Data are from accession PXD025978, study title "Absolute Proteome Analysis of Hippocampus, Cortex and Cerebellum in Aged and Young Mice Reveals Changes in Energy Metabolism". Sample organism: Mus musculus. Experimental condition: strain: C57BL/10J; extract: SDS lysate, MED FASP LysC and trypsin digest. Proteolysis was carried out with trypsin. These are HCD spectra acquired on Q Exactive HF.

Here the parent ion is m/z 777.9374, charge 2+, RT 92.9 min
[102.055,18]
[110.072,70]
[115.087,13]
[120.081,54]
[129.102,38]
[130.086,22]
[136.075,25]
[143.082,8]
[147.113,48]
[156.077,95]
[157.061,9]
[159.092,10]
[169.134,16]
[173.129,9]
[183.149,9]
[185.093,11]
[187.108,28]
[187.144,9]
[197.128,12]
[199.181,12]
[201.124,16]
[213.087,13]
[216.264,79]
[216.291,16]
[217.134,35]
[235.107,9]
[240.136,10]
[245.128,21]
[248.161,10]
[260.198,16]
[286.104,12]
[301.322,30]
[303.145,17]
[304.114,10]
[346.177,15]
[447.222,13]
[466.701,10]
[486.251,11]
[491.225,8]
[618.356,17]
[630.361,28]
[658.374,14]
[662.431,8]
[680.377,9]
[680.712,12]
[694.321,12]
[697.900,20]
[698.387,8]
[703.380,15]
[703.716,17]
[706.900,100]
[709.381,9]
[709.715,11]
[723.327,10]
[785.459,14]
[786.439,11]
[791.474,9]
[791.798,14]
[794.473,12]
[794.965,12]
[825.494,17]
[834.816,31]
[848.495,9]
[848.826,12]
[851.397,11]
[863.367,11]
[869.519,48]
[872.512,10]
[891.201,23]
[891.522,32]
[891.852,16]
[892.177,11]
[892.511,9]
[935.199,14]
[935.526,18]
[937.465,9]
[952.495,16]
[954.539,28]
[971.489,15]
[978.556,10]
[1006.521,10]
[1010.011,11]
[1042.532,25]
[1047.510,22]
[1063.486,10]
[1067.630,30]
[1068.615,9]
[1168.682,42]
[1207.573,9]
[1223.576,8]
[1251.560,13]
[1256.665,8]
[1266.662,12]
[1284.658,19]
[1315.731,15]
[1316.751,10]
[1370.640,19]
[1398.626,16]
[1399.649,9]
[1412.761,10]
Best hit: AAPFTLEYRVFLK
Conf.: near certain, 99%
Modified residues: none
Chemical formula: C76H115N17O18
Calculated monoisotopic mass: 1553.8606 Da
Precursor mass error: -0.2 ppm
Share of listed intensity explained: 29%
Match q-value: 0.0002
Protein: Inorganic pyrophosphatase (Ppa1, Q9D819)
Ions assigned:
  102.06 imm E
  115.09 a2
  120.08 imm F
  129.10 y1-18
  130.09 y1-17
  136.08 imm Y
  143.08 b2
  147.11 y1
  240.14 b3
  260.20 y2
  346.18 internal PFT
  658.37 y10^2+
  662.43 y5
  697.90 y11-18^2+
  698.39 y11-17^2+
  706.90 y11^2+
  825.49 y6
  954.54 y7
  1067.63 y8
  1168.68 y9
  1315.73 y10
Apparently also in the isolation window: WERLTVADALEPVQFEDGQK/3 at m/z 777.72, with y4 447.22, y6 723.33, b8 971.49, b9 1042.53, y9 1047.51, b11 1284.66